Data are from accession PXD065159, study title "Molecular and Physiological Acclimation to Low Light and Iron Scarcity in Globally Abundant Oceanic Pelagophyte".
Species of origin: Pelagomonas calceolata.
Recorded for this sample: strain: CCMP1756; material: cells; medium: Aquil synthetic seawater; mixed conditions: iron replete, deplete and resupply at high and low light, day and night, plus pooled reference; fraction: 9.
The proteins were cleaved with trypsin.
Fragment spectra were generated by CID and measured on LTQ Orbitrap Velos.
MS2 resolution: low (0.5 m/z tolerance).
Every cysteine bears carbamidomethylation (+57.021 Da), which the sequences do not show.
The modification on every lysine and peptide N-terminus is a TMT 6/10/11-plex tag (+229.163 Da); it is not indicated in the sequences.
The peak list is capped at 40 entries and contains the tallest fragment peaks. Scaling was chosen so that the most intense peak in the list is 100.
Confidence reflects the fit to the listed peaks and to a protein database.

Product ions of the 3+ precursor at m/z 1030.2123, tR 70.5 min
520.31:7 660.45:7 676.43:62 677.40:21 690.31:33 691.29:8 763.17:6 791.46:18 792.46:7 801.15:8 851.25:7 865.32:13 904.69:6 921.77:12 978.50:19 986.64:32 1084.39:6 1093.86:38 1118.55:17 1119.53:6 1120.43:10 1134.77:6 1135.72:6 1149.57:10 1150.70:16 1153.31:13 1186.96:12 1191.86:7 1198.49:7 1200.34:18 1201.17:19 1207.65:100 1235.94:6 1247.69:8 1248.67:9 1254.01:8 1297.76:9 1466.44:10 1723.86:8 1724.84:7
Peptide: GGSSGDGGGAADRVINQILTEIDGVGSK
Assignment confidence: strong
Mods: only the fixed ones
Chemical formula: C123[13C]8H220N36[15N]2O47
Precursor mass error: -1.7 ppm
Bond coverage: 11 of 27
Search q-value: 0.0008
Observed mass: 3087.615 Da
Fragment annotation: {"y3": 520.31, "y5": 676.43, "y5+i": 677.40, "b6": 690.31, "b6+i": 691.29, "y6": 791.46, "y6+i": 792.46, "b16(2+)": 801.15, "b17(2+)": 865.32, "y7": 904.69, "b18(2+)": 921.77, "b19(2+)": 978.50, "b12": 1118.55, "b12+i": 1119.53, "b22(2+)": 1149.57, "y22(2+)": 1200.34, "b24(2+)": 1235.94, "y10": 1247.69, "y23-H2O(2+)": 1248.67}